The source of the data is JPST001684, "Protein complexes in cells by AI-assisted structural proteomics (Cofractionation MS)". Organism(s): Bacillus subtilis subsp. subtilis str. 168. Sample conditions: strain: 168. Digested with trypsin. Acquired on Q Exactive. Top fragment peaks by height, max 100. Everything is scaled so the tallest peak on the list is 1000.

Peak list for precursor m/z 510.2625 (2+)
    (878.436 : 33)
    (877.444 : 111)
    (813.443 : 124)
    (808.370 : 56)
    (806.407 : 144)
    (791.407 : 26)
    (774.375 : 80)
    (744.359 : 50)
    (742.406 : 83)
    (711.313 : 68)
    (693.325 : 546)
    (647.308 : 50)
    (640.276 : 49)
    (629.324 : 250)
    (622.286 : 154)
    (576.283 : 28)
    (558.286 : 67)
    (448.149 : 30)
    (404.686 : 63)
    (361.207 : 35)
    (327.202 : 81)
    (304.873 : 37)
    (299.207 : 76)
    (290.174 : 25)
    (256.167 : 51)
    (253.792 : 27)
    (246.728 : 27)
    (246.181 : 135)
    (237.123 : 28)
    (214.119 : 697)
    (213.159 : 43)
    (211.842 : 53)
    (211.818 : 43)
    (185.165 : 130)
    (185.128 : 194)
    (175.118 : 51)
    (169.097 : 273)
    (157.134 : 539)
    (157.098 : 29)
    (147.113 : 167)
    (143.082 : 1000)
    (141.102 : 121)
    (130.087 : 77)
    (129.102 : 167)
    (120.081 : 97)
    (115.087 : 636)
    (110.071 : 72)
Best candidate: AAALANM(ox)DVK
Posterior probability: 0.99
Modifications: oxidation on M7 | Elemental formula: C42H74N12O15S | Bond coverage: 7 of 9 | Protein: Aspartate ammonia-lyase (ansB, P26899) | Residues: 58-67
Labelled peaks:
- 115.09: a2
- 129.10: y1-H2O
- 130.09: y1-NH3
- 143.08: b2
- 147.11: y1
- 157.13: int AL-CO
- 185.13: int AL
- 214.12: b3
- 246.18: y2
- 256.17: int AAL
- 299.21: a4
- 327.20: b4
- 361.21: y3
- 448.15: int ANM(ox)D
- 558.29: y5-CH4SO
- 622.29: y5
- 629.32: y6-CH4SO
- 693.33: y6
- 742.41: y7-CH4SO
- 806.41: y7
- 813.44: y8-CH4SO
- 877.44: y8